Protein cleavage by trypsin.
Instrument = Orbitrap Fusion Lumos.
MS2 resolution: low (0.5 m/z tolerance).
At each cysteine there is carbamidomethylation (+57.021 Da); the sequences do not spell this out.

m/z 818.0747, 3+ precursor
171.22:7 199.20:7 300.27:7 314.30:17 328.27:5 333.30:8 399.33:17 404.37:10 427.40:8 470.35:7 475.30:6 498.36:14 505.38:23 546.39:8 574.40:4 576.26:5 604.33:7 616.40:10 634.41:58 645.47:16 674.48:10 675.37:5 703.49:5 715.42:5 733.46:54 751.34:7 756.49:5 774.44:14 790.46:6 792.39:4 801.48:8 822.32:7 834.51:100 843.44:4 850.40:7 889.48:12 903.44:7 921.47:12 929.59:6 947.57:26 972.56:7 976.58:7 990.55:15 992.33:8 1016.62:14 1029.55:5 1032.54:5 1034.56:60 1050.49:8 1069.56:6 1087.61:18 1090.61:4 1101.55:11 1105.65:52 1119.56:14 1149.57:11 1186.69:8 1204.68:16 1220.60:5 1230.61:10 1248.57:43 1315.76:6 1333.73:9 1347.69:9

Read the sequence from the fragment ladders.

The precursor is at m/z 818.0747, its charge is 3+, and its neutral mass is 2451.202 Da.

The y ions, taken from the C-terminus, build up from water plus a proton (19.018):
y ion 333.30: +314.28 = a mass that would fit K/Q + W
y ion 404.37: +71.07 = A
y ion 505.38: +101.01 = T
y ion 634.41: +129.03 = E
y ion 733.46: +99.05 = V
y ion 834.51: +101.05 = T
y ion 947.57: +113.06 = L/I
y ion 1034.56: +86.99 = S
y ion 1105.65: +71.09 = A
y ion 1204.68: +99.03 = V
y ion 1333.73: +129.05 = E
From the last y ion to the intact peptide (MH+): 1118.48 = an unread stretch

b series from the N-terminal end, starting value H+ (1.007):
b2 199.20: +198.19 = a mass that would fit P + T, or V + V
b3 314.30: +115.10 = D
b4 427.40: +113.10 = L/I
b5 498.36: +70.96 = A
b6 645.47: +147.11 = F
b7 774.44: +128.97 = E
b8 889.48: +115.04 = D
b9 990.55: +101.07 = T
b10 1119.56: +129.01 = E
b11 1248.57: +129.01 = E
b12 1347.69: +99.12 = V

That gives <198.19>DLAFEDTEEVASLTVETA<314.28>; these steps do not settle the rest. Read L as L or I.

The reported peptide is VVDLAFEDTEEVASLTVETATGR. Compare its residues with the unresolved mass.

198.19 = VV (calculated 198.137)
314.28 = TGR (calculated 314.170)
The peptide's calculated mass is 2451.202 Da.

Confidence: 99%
Peak annotations:
m/z 171.22: a2
m/z 199.20: b2
m/z 314.30: b3
m/z 333.30: y3
m/z 399.33: a4
m/z 404.37: y4
m/z 427.40: b4
m/z 470.35: a5
m/z 498.36: b5
m/z 505.38: y5
m/z 616.40: y6-H2O
m/z 634.41: y6
m/z 645.47: b6
m/z 674.48: b12^2
m/z 715.42: y7-H2O
m/z 733.46: y7
m/z 756.49: b7-H2O
m/z 774.44: b7
m/z 834.51: y8
m/z 889.48: b8
m/z 929.59: y9-H2O
m/z 947.57: y9
m/z 972.56: b9-H2O
m/z 990.55: b9
m/z 1016.62: y10-H2O
m/z 1034.56: y10
m/z 1087.61: y11-H2O
m/z 1101.55: b10-H2O
m/z 1105.65: y11
m/z 1119.56: b10
m/z 1186.69: y12-H2O
m/z 1204.68: y12
m/z 1230.61: b11-H2O
m/z 1248.57: b11
m/z 1315.76: y13-H2O
m/z 1333.73: y13
m/z 1347.69: b12